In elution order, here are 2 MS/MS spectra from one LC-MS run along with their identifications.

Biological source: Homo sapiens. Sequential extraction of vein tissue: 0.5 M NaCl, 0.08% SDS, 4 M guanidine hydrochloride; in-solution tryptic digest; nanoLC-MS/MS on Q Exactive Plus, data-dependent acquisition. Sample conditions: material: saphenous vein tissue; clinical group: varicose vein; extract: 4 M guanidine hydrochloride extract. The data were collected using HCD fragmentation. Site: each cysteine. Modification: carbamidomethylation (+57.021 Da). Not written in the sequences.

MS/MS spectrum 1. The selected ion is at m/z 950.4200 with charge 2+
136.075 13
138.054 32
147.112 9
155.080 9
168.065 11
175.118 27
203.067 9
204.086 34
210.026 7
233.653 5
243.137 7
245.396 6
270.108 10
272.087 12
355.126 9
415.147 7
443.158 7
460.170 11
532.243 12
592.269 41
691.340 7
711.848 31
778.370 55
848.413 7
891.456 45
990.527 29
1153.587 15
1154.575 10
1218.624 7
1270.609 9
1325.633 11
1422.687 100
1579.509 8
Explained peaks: {"y13+": 1422.687, "y7+": 778.370, "y8+": 891.456, "y5+": 592.269, "y13++": 711.848, "y9+": 990.527, "y1+": 175.118, "y10+": 1153.587, "immonium Y": 136.075, "int PGDYV": 532.243, "y12+": 1325.633, "int PGD": 270.108, "int PG": 155.080, "y6+": 691.340}
Peptide candidates:
- (ac)-SSTCPGDYVLSVSENSR	99%

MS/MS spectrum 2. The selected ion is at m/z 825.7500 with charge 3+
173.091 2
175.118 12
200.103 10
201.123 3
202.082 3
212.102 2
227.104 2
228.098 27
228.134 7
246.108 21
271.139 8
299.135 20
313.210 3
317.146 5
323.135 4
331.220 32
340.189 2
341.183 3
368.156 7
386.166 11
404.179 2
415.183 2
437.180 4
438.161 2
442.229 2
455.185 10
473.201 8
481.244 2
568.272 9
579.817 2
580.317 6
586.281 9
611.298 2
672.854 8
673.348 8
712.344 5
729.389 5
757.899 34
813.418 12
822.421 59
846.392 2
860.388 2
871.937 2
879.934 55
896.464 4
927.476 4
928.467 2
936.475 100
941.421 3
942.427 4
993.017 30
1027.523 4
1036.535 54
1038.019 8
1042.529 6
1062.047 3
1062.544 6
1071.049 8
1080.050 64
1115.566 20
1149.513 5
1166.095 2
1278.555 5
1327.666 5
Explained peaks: {"y17++": 936.475, "y20++": 1080.050, "y15++": 822.421, "y16++": 879.934, "y19++": 1036.535, "y14++": 757.899, "y2+": 331.220, "y18++": 993.017, "b3-H2O+": 228.098, "b3+": 246.108, "b4-H2O+": 299.135, "y21++": 1115.566, "y15-H2O++": 813.418, "y1+": 175.118, "b5-H2O+": 386.166, "b7-H2O+": 586.281, "b6-H2O+": 473.201, "y20-H2O++": 1071.049, "int GLG": 228.134, "y9-NH3+": 1042.529, "b4+": 317.146, "y13++": 729.389, "y12-NH3+": 1327.666, "y17-H2O++": 927.476, "y19-H2O++": 1027.523, "y2-H2O+": 313.210, "int SI": 201.123, "int TA": 173.091, "b5+": 404.179, "y22++": 1166.095, "int IDEG": 415.183, "y10++": 579.817}
Peptide candidates:
- SGTASSIIDEGLGEVGTVNEIDRR	99%